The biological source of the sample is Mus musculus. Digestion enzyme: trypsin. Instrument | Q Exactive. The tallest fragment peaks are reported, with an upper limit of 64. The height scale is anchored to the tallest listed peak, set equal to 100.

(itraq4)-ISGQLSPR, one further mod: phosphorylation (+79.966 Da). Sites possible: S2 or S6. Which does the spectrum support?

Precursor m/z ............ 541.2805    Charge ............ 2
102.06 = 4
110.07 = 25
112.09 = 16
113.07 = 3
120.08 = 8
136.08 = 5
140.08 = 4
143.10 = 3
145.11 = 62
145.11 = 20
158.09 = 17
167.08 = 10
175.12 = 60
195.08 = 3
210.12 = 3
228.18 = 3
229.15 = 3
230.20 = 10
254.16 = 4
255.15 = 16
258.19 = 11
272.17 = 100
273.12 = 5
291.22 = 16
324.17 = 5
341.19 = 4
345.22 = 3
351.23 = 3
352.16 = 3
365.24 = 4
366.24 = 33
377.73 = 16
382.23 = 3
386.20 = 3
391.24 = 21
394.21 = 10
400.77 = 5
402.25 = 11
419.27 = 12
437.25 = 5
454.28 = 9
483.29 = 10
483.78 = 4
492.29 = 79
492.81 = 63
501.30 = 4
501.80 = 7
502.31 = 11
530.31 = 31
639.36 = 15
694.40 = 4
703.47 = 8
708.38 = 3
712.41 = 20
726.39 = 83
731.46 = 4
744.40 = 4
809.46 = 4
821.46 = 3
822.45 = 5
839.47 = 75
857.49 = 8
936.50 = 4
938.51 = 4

Site assignment: S6 ((itraq4)-ISGQLS(ph)PR). Ion evidence (b2 at 345.22, b3 at 402.25 and b4 at 530.31) fits S6, not S2.

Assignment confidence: almost certain
Peaks accounted for:
m/z 175.12: y1
m/z 272.17: y2
m/z 258.19: b1
m/z 345.22: b2
m/z 402.25: b3
m/z 530.31: b4
m/z 158.09: y1-NH3
m/z 254.16: y2-H2O
m/z 255.15: y2-NH3
m/z 341.19: y3-H3PO4
m/z 454.28: y4-H3PO4
m/z 639.36: y6-H3PO4
m/z 726.39: y7-H3PO4
m/z 712.41: b6-H3PO4
m/z 809.46: b7-H3PO4
m/z 230.20: a1
m/z 502.31: a4
m/z 492.29: precursor-H3PO4++
m/z 273.12: int SGQ
m/z 386.20: int SGQL
m/z 112.09: Imm-R-NH3
m/z 145.11: cleaved tag